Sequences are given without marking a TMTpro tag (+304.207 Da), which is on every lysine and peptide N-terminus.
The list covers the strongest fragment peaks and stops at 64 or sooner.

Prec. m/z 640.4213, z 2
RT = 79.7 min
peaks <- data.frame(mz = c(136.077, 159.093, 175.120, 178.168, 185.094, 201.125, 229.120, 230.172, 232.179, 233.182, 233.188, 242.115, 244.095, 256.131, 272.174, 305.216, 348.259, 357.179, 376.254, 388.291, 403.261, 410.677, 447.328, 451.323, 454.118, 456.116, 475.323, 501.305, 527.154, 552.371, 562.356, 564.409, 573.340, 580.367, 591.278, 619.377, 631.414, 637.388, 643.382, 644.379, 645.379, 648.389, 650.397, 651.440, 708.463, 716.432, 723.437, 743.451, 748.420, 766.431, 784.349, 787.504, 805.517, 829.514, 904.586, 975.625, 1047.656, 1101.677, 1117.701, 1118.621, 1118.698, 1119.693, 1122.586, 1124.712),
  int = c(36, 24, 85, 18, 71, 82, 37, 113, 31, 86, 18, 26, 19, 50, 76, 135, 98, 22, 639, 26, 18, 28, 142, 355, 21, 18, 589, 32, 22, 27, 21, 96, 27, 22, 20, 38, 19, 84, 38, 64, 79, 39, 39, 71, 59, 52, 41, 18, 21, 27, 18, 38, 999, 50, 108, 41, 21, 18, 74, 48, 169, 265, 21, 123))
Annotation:
mz,ion
451.323,y1
564.409,y2
651.440,y3
708.463,y4
805.517,y5
403.261,y5^2+
904.586,y6
376.254,b1
475.323,b2
716.432,b5
829.514,b6
787.504,y5-18
348.259,a1
447.328,a2
631.414,p-18^2+
201.125,internal SI
242.115,internal PGS
305.216,whole tag
Putative peptide: AVPGSIK 50%; else AVPGSLK 50%
I/L variants: identical fragment masses.
Neutral mass: 1278.828 Da

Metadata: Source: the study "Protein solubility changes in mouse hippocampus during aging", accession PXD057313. In terms of species, the sample is from Mus musculus. The sample: run type: fraction series; material: hippocampus; fraction: 8. The proteins were cleaved with trypsin. Fragmentation by HCD; spectra measured on Orbitrap Exploris 480.